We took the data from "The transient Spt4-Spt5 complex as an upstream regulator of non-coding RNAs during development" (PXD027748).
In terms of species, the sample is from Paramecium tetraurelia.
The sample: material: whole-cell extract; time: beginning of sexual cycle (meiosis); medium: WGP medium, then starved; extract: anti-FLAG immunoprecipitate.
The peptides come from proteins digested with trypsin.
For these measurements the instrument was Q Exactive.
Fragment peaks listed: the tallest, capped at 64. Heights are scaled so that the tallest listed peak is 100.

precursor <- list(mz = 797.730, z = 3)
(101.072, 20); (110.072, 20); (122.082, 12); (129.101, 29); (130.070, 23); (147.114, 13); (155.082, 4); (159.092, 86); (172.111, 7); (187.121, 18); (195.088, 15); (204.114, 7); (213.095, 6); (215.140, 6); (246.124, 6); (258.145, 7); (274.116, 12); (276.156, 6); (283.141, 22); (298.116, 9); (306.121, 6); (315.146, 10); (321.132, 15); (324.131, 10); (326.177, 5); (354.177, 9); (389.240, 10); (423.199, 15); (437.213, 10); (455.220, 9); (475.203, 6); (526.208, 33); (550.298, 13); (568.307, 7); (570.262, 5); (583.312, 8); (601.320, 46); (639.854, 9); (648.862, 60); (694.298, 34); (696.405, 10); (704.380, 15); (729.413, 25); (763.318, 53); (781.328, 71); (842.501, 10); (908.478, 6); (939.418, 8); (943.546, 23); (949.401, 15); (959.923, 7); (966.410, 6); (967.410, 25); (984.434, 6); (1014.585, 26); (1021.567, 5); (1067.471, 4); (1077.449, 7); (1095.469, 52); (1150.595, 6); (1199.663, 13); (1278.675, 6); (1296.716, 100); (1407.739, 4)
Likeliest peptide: HGEVCPASWQPGQATIKPDIEK
Conf.: firm
Chemical formula: C105H163N29O33S
Intensity explained: 85%
Cleavages seen: 17 of 21
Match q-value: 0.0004
Protein: thioredoxin-dependent peroxiredoxin (GSPATT00036166001, A0C8B6)
Protein positions: 168-189
Organism: Paramecium tetraurelia
Measured neutral mass: 2390.168 Da
What each peak is:
(101.072, 20) (immonium Q); (110.072, 20) (immonium H); (122.082, 12) (?); (129.101, 29) (y(1)-H2O); (130.070, 23) (y(2)-NH3(2+)); (147.114, 13) (y(1)); (155.082, 4) (int. PG); (159.092, 86) (immonium W); (172.111, 7) (?); (187.121, 18) (?); (195.088, 15) (b(2)); (204.114, 7) (?); (213.095, 6) (?); (215.140, 6) (int. TI); (246.124, 6) (int. SW-CO); (258.145, 7) (y(2)-H2O); (274.116, 12) (int. SW); (276.156, 6) (y(2)); (283.141, 22) (int. QPG); (298.116, 9) (?); (306.121, 6) (b(3)-H2O); (315.146, 10) (int. WQ); (321.132, 15) (?); (324.131, 10) (b(3)); (326.177, 5) (?); (354.177, 9) (int. PGQA); (389.240, 10) (y(3)); (423.199, 15) (b(4)); (437.213, 10) (?); (455.220, 9) (?); (475.203, 6) (b(9)-H2O(2+)); (526.208, 33) (b(5)); (550.298, 13) (?); (568.307, 7) (int. PGQATI); (570.262, 5) (?); (583.312, 8) (y(5)-H2O); (601.320, 46) (y(5)); (639.854, 9) (y(12)-H2O(2+)); (648.862, 60) (y(12)(2+)); (694.298, 34) (b(7)); (696.405, 10) (?); (704.380, 15) (y(13)-NH3(2+)); (729.413, 25) (y(6)); (763.318, 53) (b(8)-H2O); (781.328, 71) (b(8)); (842.501, 10) (y(7)); (908.478, 6) (?); (939.418, 8) (a(9)); (943.546, 23) (y(8)); (949.401, 15) (b(9)-H2O); (959.923, 7) (?); (966.410, 6) (?); (967.410, 25) (b(9)); (984.434, 6) (?); (1014.585, 26) (y(9)); (1021.567, 5) (?); (1067.471, 4) (a(10)); (1077.449, 7) (b(10)-H2O); (1095.469, 52) (b(10)); (1150.595, 6) (?); (1199.663, 13) (y(11)); (1278.675, 6) (?); (1296.716, 100) (y(12)); (1407.739, 4) (y(13)-NH3)